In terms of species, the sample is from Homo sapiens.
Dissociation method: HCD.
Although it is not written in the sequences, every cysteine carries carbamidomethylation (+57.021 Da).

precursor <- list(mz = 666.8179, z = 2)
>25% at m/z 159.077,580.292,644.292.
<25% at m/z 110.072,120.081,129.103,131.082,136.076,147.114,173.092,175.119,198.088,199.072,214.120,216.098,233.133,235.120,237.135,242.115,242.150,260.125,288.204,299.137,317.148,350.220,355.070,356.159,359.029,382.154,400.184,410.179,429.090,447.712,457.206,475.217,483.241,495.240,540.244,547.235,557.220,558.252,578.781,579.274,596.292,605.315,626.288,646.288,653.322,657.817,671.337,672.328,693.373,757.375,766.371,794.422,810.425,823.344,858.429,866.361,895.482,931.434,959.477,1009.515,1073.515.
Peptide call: SATNTTLPHMLM[+15.9949] (fair) / SATNTTLPHM[+15.9949]LM (speculative)
The site of the modification is ambiguous.
Source protein: Transcriptional repressor p66-beta (GATAD2B, Q8WXI9); Residues: 250-261; Precursor neutral mass: 1331.621 Da
Fragment annotation (first sequence): 110.072 imm(H), 131.082 a2, 159.077 b2, 173.092 int. AT, 198.088 int. TN-H2O, 216.098 int. TN, 235.120 int. PH, 242.115 b3-H2O, 260.125 b3, 299.137 int. TNT-H2O, 317.148 int. TNT, 356.159 b4-H2O, 410.179 y3, 457.206 b5-H2O, 475.217 b5, 483.241 y4-CH4SO, 547.235 y4, 558.252 b6-H2O, 578.781 y10-H2O++, 579.274 y10-NH3++, 580.292 y5-CH4SO, 644.292 y5, 657.817 p-H2O++, 671.337 b7-H2O, 672.328 b7-NH3, 693.373 y6-CH4SO, 757.375 y6, 794.422 y7-CH4SO, 858.429 y7, 959.477 y8, 1009.515 y9-CH4SO, 1073.515 y9